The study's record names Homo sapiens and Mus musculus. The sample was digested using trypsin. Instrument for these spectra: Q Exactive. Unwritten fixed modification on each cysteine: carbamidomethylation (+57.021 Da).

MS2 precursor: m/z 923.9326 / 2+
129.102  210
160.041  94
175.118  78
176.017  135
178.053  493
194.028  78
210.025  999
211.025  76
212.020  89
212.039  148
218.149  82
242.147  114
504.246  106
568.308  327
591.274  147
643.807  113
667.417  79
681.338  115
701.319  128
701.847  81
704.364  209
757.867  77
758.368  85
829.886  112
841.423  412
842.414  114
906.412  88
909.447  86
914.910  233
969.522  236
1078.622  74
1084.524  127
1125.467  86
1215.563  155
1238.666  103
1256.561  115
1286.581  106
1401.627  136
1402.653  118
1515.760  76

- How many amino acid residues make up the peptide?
  The peptide is 17 residues long.

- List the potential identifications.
  GMGSLDAMDKHLSSQNR, 0.99

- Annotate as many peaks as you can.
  {"175.118": "y1+", "504.246": "y4+", "591.274": "y5+", "704.364": "y6+", "841.423": "y7+", "969.522": "y8+", "1084.524": "y9+", "1215.563": "y10+", "643.807": "y11++", "1401.627": "y12+", "701.319": "y12++", "757.867": "y13++", "829.886": "y15++", "1256.561": "b12+", "1125.467": "b11-H2O+", "914.910": "precursor-H2O++", "758.368": "y13++ M+1"}

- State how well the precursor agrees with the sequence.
  The m/z should be 923.9304 in theory, so the error is +2.4 ppm.

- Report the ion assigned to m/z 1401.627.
  m/z 1401.627: y12+, the last 12 residues (DAMDKHLSSQNR), charge 1+.